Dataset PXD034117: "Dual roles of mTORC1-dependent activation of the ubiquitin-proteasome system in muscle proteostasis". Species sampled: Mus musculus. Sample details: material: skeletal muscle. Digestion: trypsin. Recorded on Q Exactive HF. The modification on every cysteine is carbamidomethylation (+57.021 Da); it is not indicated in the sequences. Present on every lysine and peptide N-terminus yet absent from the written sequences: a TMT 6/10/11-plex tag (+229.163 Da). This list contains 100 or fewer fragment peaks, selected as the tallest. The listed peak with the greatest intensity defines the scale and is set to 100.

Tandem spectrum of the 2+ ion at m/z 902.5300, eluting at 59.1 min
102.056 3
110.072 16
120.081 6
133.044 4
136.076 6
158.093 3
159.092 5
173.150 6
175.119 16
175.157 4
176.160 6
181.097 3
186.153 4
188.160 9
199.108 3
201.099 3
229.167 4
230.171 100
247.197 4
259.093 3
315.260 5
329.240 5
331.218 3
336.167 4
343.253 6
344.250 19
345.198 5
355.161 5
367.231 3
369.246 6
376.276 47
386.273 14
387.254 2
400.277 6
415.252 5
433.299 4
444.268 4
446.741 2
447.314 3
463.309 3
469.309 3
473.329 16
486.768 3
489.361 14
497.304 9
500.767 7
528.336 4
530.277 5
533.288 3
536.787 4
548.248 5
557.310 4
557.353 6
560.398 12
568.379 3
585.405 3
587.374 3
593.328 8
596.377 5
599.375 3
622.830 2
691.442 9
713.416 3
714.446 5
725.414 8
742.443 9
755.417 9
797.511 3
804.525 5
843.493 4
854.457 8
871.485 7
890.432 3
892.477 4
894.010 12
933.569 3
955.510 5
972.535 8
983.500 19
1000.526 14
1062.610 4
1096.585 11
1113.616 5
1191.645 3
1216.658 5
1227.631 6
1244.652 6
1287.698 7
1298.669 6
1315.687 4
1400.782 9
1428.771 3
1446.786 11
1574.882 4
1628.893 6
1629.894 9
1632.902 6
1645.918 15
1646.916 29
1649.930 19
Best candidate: RQVEEEIMALK - 99%
Modified residues: only the fixed ones; Molecular formula: C73[13C]8H140N18[15N]2O23S; Monoisotopic mass: 1803.0330 Da; Bonds covered: 9 of 10; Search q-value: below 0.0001; Protein match: Plectin (Plec, Q9QXS1); Location: 2066-2076; Species: Mus musculus; Neutral mass: 1803.045 Da; Order not fixed by the main ion series: Q2-V3
Peak identities:
intact tag	230.17
y1	376.28
b6-NH3	983.50
y2	489.36
b6	1000.53
b1	386.27
precursor-NH3++	894.01
y3	560.40
b7-NH3	1096.59
b2-NH3	497.30
b4	742.44
y10-H2O	1400.78
y4	691.44
b4-NH3	725.41
a6	972.54
b5-NH3	854.46
b6++	500.77
b5	871.49
a9	1287.70
b8-NH3	1227.63
b9-NH3	1298.67
b8	1244.65
a8	1216.66
y5	804.53
a4	714.45
b3-NH3	596.38
b7	1113.62
y7	1062.61
b7++	557.31
a5	843.49
b9	1315.69
y6	933.57
imm E	102.06
a3	585.41
b10	1428.77
y8	1191.65
b8++	622.83